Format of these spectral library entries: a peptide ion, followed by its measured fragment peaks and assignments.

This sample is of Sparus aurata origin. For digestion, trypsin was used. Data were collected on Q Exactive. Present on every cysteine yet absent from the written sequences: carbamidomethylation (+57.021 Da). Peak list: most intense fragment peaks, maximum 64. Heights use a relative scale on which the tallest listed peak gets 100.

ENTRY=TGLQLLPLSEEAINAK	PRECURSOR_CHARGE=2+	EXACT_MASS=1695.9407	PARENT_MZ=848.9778
571.32, 100
1071.56, 57 "y10"
326.15, 18
554.29, 17
271.10, 16
513.30, 15 "b5"
999.52, 14
147.11, 14 "y1"
202.08, 12
1184.65, 12 "y11"
136.08, 12
242.15, 12
1245.67, 10
120.08, 9
425.21, 9
272.16, 9 "b3"
516.31, 9 "y5"
400.22, 9 "b4"
1298.74, 8
684.40, 8
740.38, 8
478.26, 8
357.25, 7
434.17, 7
332.19, 7 "y3"
215.16, 7
1108.68, 7
1337.82, 6
861.43, 6 "y8"
156.10, 6
1056.59, 6
579.10, 6
224.07, 6
1274.77, 6
163.92, 6
468.28, 6
382.21, 6 "b4-H2O"
289.19, 5
615.06, 5
665.65, 5
213.11, 5
144.33, 5
441.99, 5
164.57, 5
304.28, 5
223.16, 5
211.72, 5
375.84, 5
159.61, 5
319.97, 5
315.41, 5
135.75, 5
128.44, 4
153.36, 4
157.07, 4
120.60, 4
194.74, 4
Confidence: almost certain

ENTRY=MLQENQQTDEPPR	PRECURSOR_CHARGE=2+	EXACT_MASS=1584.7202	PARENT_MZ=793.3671
369.22, 100 "y3"
242.15, 65
217.14, 54 "a2"
389.24, 42
1030.50, 40
405.21, 36
498.26, 35 "y4"
714.34, 32 "y6"
1084.49, 32 "y9"
129.10, 30
1213.54, 30 "y10"
377.22, 28
258.11, 26
552.30, 25
276.15, 25
175.12, 24 "y1"
623.34, 24
147.11, 24
518.30, 22
842.40, 21 "y7"
171.11, 19
258.14, 19
970.45, 18 "y8"
419.23, 17
244.16, 17
136.07, 15
373.19, 15 "b3"
613.29, 14 "y5"
245.13, 14 "b2"
348.19, 14
776.39, 13
490.30, 13
235.11, 12
775.41, 12
548.27, 11
647.34, 11
1230.62, 11
1341.60, 11 "y11"
272.17, 11 "y2"
662.30, 10 "y11-H2O++"
440.21, 10
277.15, 10
1324.57, 9 "y11-NH3"
953.43, 9 "y8-NH3"
240.13, 9
352.20, 9 "y3-NH3"
243.13, 9
774.41, 8
980.44, 8
479.27, 8
1196.52, 8 "y10-NH3"
1195.53, 8 "y10-H2O"
201.09, 8
241.08, 8
477.23, 7
785.40, 7
240.10, 7
355.23, 7
207.11, 7
785.80, 7
130.09, 7
371.19, 7 "internal LQE"
334.18, 6
212.10, 6
Confidence: almost certain

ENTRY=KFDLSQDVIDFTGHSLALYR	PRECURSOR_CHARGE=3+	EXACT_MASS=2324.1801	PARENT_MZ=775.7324
722.42, 100 "y6"
916.50, 89 "y8"
1279.64, 82 "y11"
1017.55, 65 "y9"
1392.73, 52 "y12"
834.40, 46 "b7"
1164.62, 44 "y10"
1161.58, 43 "b10"
926.57, 40
933.47, 37 "b8"
175.12, 36 "y1"
169.10, 35
635.39, 35 "y5"
859.48, 34 "y7"
522.30, 33 "y4"
251.10, 32
227.10, 30
331.12, 30 "internal SQD"
430.24, 30 "y7++"
1166.55, 29
201.12, 27 "internal LS"
582.81, 26 "y10++"
864.42, 26
464.29, 25
829.52, 23
582.36, 23
911.46, 22 "y16++"
391.20, 22 "b3"
463.79, 20
233.16, 20
235.11, 19 "internal FD-CO"
169.13, 19
909.49, 19
1025.51, 19 "y18++"
229.12, 18 "internal DL"
216.10, 18 "internal SQ"
199.18, 18
414.27, 17
263.10, 17 "internal FD"
696.87, 16 "y12++"
244.09, 16 "internal QD"
197.13, 16
504.28, 16 "b4"
750.45, 16
640.33, 16 "y11++"
1090.52, 16
1135.58, 16
199.11, 15
276.17, 15 "b2"
458.75, 15 "y8++"
171.11, 15
803.91, 15 "y14++"
338.18, 15 "y2"
509.28, 15 "y9++"
185.09, 14
1099.05, 14 "y19++"
231.15, 14
842.37, 14
310.18, 14
742.37, 14
227.18, 14
183.15, 14
1069.50, 13
769.73, 13 "precursor-H2O+++"
Confidence: almost certain

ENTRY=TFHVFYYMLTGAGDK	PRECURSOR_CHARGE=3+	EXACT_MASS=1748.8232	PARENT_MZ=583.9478
136.07, 100 "immonium Y"
548.26, 68 "y6"
447.22, 49 "y5"
661.35, 42 "y7"
795.38, 30 "b6"
386.18, 29 "b3"
773.49, 28
958.44, 25 "b7"
129.10, 24 "y1-H2O"
147.11, 21 "y1"
319.16, 21 "y3"
221.13, 20 "a2"
485.25, 20 "b4"
632.32, 19 "b5"
186.09, 19 "internal GAG"
792.39, 18 "y8"
750.38, 13
390.20, 13 "y4"
130.09, 13 "y1-NH3"
387.25, 10
169.13, 10
285.15, 9
262.14, 9 "y2"
384.20, 9 "internal FHV"
402.16, 8
237.13, 8 "internal HV"
197.13, 8 "internal LT-H2O"
577.37, 8
684.86, 8
643.34, 7 "y7-H2O"
464.28, 7
1089.48, 7 "b8"
143.12, 7
217.14, 7
767.38, 7 "a6"
159.08, 7 "internal TG"
175.12, 6
185.16, 6
930.45, 6 "a7"
129.07, 6 "internal GA"
187.14, 5 "internal LT-CO"
249.12, 5 "b2"
301.11, 5 "internal GAGD"
169.06, 5
317.22, 5
209.14, 5 "internal HV-CO"
267.12, 5
530.26, 5 "y6-H2O"
159.09, 5
285.13, 5 "internal FH"
215.14, 4 "internal LT"
141.06, 4 "internal TG-H2O"
240.13, 4
353.22, 4
514.30, 4
774.38, 4 "y8-H2O"
634.39, 4
254.15, 4
733.46, 4
201.12, 4
244.09, 4 "internal AGD"
310.21, 4
777.36, 4 "b6-H2O"
219.11, 4
Confidence: almost certain